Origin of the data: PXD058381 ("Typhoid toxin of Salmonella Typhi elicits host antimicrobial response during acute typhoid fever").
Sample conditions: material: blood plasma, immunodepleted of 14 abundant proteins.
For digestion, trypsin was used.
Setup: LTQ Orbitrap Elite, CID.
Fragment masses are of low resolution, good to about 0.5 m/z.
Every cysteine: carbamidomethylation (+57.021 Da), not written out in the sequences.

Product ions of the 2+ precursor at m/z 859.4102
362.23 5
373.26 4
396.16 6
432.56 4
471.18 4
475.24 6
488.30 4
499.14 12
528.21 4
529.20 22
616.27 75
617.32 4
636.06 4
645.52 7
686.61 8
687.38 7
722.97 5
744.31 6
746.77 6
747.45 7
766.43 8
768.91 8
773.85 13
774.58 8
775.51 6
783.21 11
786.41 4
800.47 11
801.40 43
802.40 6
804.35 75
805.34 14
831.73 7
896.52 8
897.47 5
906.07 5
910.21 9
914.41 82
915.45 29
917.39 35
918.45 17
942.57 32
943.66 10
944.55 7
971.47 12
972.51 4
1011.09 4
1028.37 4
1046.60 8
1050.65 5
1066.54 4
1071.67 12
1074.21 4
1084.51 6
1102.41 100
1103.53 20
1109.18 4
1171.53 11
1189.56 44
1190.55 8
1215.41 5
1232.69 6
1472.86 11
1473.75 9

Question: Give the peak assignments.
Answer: y4+ at 529.20, y5+ +S at 616.27, y6+ +M at 747.45, y7+ +G at 804.35, y8+ +I at 917.39, y9+ +E at 1046.60, b8+ at 801.40, b9+ +I at 914.41, b10+ +G at 971.47, b11+ +M at 1102.41, b12+ +S at 1189.56, y7-H2O+ at 786.41, y9-H2O+ at 1028.37, b8-H2O+ at 783.21, b9-H2O+ at 896.52, b11-H2O+ at 1084.51, b12-H2O+ at 1171.53, y5+ iso1 at 617.32, b8+ iso1 at 802.40, y7+ iso1 at 805.34, b9-H2O+ iso1 at 897.47, b9+ iso1 at 915.45, y8+ iso1 at 918.45, b10+ iso1 at 972.51, b11+ iso1 at 1103.53, b12+ iso1 at 1190.55

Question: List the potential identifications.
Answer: IVEGSDAEIGMSPWQV (confidence 0.99)

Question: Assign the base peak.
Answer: The ion b11+ accounts for m/z 1102.41: the first 11 residues (IVEGSDAEIGM), charge 1+.